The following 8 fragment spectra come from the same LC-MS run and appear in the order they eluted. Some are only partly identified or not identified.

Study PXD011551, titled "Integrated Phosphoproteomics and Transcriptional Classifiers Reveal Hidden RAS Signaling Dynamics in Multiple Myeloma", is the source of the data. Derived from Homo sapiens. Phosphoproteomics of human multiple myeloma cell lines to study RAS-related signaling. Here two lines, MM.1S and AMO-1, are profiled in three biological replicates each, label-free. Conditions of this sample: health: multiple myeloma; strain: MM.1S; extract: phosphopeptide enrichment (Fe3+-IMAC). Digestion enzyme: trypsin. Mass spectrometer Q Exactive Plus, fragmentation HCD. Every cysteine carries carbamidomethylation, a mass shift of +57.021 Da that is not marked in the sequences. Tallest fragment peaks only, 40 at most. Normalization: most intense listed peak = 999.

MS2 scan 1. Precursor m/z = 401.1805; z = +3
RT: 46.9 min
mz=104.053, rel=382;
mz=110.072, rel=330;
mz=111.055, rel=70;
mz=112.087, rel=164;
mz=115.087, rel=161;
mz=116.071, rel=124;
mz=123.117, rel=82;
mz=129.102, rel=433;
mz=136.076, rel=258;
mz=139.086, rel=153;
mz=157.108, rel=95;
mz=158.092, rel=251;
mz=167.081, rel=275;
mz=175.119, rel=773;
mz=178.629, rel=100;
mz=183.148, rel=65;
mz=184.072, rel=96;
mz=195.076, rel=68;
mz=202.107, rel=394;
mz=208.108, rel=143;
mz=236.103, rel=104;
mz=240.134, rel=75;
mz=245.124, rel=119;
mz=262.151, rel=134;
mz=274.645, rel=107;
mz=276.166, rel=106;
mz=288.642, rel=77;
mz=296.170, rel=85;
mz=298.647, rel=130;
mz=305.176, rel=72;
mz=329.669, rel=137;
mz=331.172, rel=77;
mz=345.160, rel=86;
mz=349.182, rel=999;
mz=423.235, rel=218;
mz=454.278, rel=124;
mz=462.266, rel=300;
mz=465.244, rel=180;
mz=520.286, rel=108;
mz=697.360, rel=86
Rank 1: MKESS[+79.9663]PLSSR
Confidence: likely
Runners-up: MKES[+79.9663]SPLSSR [long shot]
Assigned peaks for the first candidate:
m/z 104.05: imm M
m/z 112.09: imm R-NH3
m/z 157.11: y1-H2O+
m/z 158.09: y1-NH3+
m/z 175.12: y1+
m/z 245.12: y2-NH3+
m/z 262.15: y2+
m/z 331.17: y3-H2O+
m/z 349.18: y3+
m/z 462.27: y4+

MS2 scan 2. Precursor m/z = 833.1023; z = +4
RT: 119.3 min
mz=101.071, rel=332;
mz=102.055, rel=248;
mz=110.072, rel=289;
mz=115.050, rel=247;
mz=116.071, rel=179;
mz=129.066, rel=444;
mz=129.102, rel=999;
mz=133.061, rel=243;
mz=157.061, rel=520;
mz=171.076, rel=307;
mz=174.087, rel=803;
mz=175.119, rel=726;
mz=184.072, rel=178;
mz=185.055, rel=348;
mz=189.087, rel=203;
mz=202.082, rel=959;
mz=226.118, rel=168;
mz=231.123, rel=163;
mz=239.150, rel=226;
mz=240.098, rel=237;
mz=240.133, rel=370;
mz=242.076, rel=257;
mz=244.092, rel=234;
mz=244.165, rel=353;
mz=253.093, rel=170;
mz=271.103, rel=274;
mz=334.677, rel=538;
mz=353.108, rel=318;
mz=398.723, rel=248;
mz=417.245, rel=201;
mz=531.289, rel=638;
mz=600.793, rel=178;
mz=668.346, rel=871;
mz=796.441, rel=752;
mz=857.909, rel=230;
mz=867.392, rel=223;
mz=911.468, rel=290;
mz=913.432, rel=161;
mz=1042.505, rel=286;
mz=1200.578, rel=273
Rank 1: NSSTDQGSDEEGS[+79.9663]LQKEQESAMDKHNLER
Confidence: long shot
Runners-up: NSS[+79.9663]TDQGSDEEGSLQKEQESAMDKHNLER [long shot]; NSSTDQGS[+79.9663]DEEGSLQKEQESAMDKHNLER [long shot]; NSST[+79.9663]DQGSDEEGSLQKEQESAMDKHNLER [long shot]
Assigned peaks for the first candidate:
m/z 101.07: imm Q
m/z 102.06: imm E
m/z 110.07: imm H
m/z 171.08: internal ST-H2O
m/z 174.09: a2+
m/z 175.12: y1+
m/z 184.07: b2-H2O+
m/z 185.06: b2-NH3+
m/z 189.09: internal ST
m/z 202.08: b2+
m/z 244.09: internal DQ
m/z 271.10: b3-H2O+
m/z 334.68: y5++
m/z 398.72: y6++
m/z 417.25: y3+
m/z 531.29: y4+
m/z 600.79: y10++
m/z 668.35: y5+
m/z 796.44: y6+
m/z 857.91: y14++
m/z 911.47: y7+
m/z 913.43: y15-NH3++
m/z 1042.51: y8+
m/z 1200.58: y10+

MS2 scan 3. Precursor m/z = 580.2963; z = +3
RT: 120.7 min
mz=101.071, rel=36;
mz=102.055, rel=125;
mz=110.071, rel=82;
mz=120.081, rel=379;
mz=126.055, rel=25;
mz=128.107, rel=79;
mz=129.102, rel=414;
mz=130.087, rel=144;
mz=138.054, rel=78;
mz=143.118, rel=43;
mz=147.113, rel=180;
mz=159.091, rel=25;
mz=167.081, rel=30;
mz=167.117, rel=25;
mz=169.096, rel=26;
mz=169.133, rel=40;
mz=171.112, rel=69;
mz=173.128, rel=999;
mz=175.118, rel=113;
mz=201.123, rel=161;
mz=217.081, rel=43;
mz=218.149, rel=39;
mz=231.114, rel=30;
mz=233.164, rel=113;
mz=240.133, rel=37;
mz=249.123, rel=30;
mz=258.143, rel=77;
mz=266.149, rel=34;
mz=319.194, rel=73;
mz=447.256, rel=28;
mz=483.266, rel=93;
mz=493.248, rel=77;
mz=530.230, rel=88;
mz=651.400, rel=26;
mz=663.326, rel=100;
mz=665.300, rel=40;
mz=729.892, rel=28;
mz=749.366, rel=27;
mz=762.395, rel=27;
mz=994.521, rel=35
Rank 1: SLGLSRS[+79.9663]PVVSEQTAK
Confidence: very likely
Runners-up: SLGLS[+79.9663]RSPVVSEQTAK [long shot]
Assigned peaks for the first candidate:
m/z 101.07: imm Q
m/z 102.06: imm E
m/z 129.10: y1-H2O+
m/z 130.09: y1-NH3+
m/z 143.12: internal LG-CO
m/z 147.11: y1+
m/z 171.11: internal LG
m/z 173.13: a2+
m/z 201.12: b2+
m/z 217.08: internal SE
m/z 218.15: y2+
m/z 240.13: b3-H2O+
m/z 258.14: b3+
m/z 319.19: y3+
m/z 447.26: y4+
m/z 663.33: y6+
m/z 762.40: y7+

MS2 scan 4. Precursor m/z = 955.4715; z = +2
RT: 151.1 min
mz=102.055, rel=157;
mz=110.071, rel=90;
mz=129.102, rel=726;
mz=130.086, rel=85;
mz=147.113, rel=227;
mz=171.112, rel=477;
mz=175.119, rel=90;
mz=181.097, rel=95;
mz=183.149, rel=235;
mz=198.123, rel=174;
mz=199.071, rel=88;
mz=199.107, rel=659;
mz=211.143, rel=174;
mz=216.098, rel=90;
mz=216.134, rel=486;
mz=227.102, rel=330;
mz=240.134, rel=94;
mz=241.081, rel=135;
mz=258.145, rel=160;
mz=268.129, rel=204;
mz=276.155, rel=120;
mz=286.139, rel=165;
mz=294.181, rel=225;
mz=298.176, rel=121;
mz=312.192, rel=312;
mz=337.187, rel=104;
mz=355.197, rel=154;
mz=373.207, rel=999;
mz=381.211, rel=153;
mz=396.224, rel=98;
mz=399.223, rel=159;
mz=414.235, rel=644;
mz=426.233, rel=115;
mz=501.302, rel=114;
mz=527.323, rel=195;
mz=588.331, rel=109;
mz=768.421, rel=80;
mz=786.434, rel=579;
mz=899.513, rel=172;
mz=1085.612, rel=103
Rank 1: TPLSQS[+79.9663]MSVLPTSKPEK
Confidence: likely
Runners-up: TPLSQSMS[+79.9663]VLPTSKPEK [long shot]
Assigned peaks for the first candidate:
m/z 102.06: imm E
m/z 129.10: y1-H2O+
m/z 130.09: y1-NH3+
m/z 147.11: y1+
m/z 171.11: a2+
m/z 181.10: b2-H2O+
m/z 183.15: internal PL-CO
m/z 198.12: internal SK-H2O
m/z 199.11: b2+
m/z 211.14: internal PL
m/z 216.10: internal SQ
m/z 216.13: internal SK
m/z 227.10: internal PE
m/z 258.15: y2-H2O+
m/z 268.13: internal PTS-H2O
m/z 276.16: y2+
m/z 286.14: internal PTS
m/z 294.18: b3-H2O+
m/z 298.18: internal PLS
m/z 312.19: b3+
m/z 355.20: y3-H2O+
m/z 373.21: y3+
m/z 381.21: b4-H2O+
m/z 399.22: b4+
m/z 414.24: internal PTSK
m/z 426.23: internal PLSQ
m/z 501.30: y4+
m/z 588.33: y5+
m/z 768.42: y7-H2O+
m/z 786.43: y7+
m/z 899.51: y8+
m/z 1085.61: y10+

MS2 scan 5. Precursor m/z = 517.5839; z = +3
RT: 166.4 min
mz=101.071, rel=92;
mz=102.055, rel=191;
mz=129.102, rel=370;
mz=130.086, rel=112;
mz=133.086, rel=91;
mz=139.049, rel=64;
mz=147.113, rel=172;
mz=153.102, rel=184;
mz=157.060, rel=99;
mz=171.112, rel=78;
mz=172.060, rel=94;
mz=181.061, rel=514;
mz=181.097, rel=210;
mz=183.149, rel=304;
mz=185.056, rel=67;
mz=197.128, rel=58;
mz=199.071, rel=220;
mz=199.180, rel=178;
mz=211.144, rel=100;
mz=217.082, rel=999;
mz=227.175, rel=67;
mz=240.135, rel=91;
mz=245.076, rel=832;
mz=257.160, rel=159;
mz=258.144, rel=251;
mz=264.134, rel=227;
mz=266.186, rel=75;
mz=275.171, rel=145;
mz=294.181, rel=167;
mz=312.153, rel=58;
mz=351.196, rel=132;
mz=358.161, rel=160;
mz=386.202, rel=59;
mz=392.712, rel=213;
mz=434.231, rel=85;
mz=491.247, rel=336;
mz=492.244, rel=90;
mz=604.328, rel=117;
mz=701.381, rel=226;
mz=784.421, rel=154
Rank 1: DEILPTT[+79.9663]PISEQK
Confidence: near certain
Assigned peaks:
m/z 101.07: imm Q
m/z 102.06: imm E
m/z 129.10: y1-H2O+
m/z 130.09: y1-NH3+
m/z 147.11: y1+
m/z 183.15: internal LP-CO
m/z 199.18: internal IL-CO
m/z 211.14: internal LP
m/z 217.08: a2+
m/z 227.18: internal IL
m/z 245.08: b2+
m/z 257.16: y2-H2O+
m/z 258.14: y2-NH3+
m/z 275.17: y2+
m/z 351.20: y6++
m/z 358.16: b3+
m/z 386.20: y3-H2O+
m/z 392.71: y7-H3PO4++
m/z 491.25: y4+
m/z 604.33: y5+
m/z 701.38: y6+
m/z 784.42: y7-H3PO4+

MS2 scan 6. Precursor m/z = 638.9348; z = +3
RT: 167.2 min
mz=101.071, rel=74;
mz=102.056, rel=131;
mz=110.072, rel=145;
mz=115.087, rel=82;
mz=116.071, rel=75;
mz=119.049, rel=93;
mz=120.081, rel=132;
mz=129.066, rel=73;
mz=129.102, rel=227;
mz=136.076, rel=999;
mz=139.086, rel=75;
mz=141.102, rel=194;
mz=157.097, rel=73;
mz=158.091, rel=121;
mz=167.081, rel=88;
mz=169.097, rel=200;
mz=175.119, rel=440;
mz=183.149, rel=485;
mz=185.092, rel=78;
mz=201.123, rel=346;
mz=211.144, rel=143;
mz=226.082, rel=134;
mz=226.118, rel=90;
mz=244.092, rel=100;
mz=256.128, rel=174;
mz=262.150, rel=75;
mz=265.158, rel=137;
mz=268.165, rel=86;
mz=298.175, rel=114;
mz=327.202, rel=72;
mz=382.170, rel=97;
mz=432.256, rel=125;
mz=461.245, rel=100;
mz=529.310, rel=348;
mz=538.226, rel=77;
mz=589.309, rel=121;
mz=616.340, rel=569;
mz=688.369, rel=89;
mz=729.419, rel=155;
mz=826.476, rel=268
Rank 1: SS[+79.9663]SVGSSSS[+79.9663]YPISPAVSR
Confidence: long shot
Runners-up: SSSVGS[+79.9663]SSS[+79.9663]YPISPAVSR [long shot]; S[+79.9663]SSVGSSSS[+79.9663]YPISPAVSR [long shot]; SSS[+79.9663]VGSSSS[+79.9663]YPISPAVSR [long shot]
Assigned peaks for the first candidate:
m/z 129.10: internal VG-CO
m/z 136.08: imm Y
m/z 141.10: internal PA-CO
m/z 157.10: internal VG
m/z 158.09: y1-NH3+
m/z 167.08: internal SP-H2O
m/z 169.10: internal PA
m/z 175.12: y1+
m/z 183.15: internal PI-CO
m/z 185.09: internal SP
m/z 201.12: internal IS
m/z 211.14: internal PI
m/z 244.09: b3-H3PO4+
m/z 256.13: internal SPA
m/z 262.15: y2+
m/z 265.16: y5++
m/z 268.17: internal PAV
m/z 298.18: internal PIS
m/z 432.26: y4+
m/z 529.31: y5+
m/z 616.34: y6+
m/z 729.42: y7+
m/z 826.48: y8+

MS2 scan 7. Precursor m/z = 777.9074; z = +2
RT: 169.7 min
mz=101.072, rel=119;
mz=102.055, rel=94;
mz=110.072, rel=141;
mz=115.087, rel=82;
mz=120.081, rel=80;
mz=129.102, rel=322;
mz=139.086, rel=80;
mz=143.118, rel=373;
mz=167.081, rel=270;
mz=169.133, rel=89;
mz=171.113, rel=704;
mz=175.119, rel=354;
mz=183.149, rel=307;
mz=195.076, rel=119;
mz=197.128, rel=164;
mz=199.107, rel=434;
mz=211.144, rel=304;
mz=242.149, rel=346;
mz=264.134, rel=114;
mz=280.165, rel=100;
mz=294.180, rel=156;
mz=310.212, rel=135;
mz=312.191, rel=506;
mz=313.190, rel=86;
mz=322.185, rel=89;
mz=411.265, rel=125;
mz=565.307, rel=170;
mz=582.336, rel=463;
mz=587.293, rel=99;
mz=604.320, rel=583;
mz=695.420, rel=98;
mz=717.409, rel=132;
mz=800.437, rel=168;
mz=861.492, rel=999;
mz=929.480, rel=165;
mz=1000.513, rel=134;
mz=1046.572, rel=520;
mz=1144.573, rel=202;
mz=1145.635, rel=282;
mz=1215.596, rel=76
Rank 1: TPIVGQPS[+79.9663]IPGGPVR
Confidence: near certain
Assigned peaks:
m/z 101.07: imm Q
m/z 169.13: internal PV-CO
m/z 171.11: a2+
m/z 175.12: y1+
m/z 183.15: internal PI-CO
m/z 197.13: internal PV
m/z 199.11: b2+
m/z 211.14: internal PI
m/z 294.18: b3-H2O+
m/z 310.21: internal PIV
m/z 312.19: b3+
m/z 565.31: y6-NH3+
m/z 582.34: y6+
m/z 695.42: y7+
m/z 861.49: y9-H3PO4+
m/z 1046.57: y11-H3PO4+
m/z 1145.64: y12-H3PO4+

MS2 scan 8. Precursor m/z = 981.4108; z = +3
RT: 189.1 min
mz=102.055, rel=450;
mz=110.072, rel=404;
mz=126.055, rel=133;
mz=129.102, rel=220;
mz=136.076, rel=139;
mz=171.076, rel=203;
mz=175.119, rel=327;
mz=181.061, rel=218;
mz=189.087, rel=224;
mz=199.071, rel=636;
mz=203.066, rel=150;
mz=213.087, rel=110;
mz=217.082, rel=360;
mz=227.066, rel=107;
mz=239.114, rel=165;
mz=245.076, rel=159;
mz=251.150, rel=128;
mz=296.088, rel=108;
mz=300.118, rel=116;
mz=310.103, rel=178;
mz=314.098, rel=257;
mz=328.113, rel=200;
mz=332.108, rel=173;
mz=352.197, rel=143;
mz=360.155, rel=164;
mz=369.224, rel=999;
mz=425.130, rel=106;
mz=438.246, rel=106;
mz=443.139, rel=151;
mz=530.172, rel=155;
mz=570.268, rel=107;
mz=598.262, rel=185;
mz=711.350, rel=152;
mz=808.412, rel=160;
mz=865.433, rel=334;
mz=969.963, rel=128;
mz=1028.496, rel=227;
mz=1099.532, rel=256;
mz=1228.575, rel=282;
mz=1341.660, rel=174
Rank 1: ESEDSETQPFDTHLEAYGPCLS[+79.9663]PPR
Confidence: near certain
Assigned peaks:
m/z 102.06: a1+
m/z 110.07: imm H
m/z 136.08: imm Y
m/z 175.12: y1+
m/z 189.09: a2+
m/z 199.07: b2-H2O+
m/z 203.07: internal DS
m/z 217.08: b2+
m/z 227.07: internal ED-H2O
m/z 239.11: internal TH
m/z 245.08: internal ED
m/z 251.15: internal HL
m/z 314.10: internal SED-H2O
m/z 328.11: b3-H2O+
m/z 332.11: internal SED
m/z 352.20: y3-NH3+
m/z 360.16: internal PFD
m/z 369.22: y3+
m/z 438.25: y4-H3PO4+
m/z 443.14: b4-H2O+
m/z 530.17: b5-H2O+
m/z 598.26: internal PFDTH
m/z 711.35: y6-H3PO4+
m/z 808.41: y7-H3PO4+
m/z 865.43: y8-H3PO4+
m/z 969.96: y17-H3PO4++
m/z 1028.50: y9-H3PO4+
m/z 1099.53: y10-H3PO4+
m/z 1228.58: y11-H3PO4+
m/z 1341.66: y12-H3PO4+